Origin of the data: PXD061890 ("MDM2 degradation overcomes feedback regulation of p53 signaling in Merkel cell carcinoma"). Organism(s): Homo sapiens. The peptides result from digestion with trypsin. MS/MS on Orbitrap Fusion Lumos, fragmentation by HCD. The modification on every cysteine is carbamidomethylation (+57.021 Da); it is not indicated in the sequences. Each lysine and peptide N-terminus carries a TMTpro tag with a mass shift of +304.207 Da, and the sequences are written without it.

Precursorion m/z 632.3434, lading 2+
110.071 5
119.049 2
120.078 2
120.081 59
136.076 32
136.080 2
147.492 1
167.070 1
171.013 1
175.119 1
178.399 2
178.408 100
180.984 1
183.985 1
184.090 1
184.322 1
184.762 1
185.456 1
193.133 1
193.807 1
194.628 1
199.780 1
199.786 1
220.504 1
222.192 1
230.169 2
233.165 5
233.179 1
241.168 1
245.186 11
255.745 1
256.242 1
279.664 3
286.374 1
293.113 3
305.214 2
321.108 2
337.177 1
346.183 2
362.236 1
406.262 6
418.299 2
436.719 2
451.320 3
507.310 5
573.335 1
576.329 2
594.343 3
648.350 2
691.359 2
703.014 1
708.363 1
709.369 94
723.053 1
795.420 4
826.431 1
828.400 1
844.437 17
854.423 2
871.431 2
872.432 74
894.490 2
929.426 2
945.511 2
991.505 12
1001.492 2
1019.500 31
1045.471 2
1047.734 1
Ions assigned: y2 at 245.19, b1 at 406.26, b2 at 507.31, b3 at 594.34, b4 at 709.37, b5 at 872.43, b6 at 1019.50, b3-H2O at 576.33, b4-H2O at 691.36, b5-H2O at 854.42, b6-H2O at 1001.49, a5 at 844.44, a6 at 991.51, imm F at 120.08, imm Y at 136.08, cleaved tag at 305.21
Best hit: TTSDYFLL (confidence 99%)
Mods: only the fixed ones
Formula: C53[13C]7H91N9[15N]2O18
Theoretical neutral mass: 1262.6719 Da
Share of listed intensity explained: 65%
Bond coverage: 6 of 7
From protein: SUMO-activating enzyme subunit 1 (SAE1, Q9UBE0)
Residues: 236-243
Protein's organism: Homo sapiens
Termini: one end was not made by the enzyme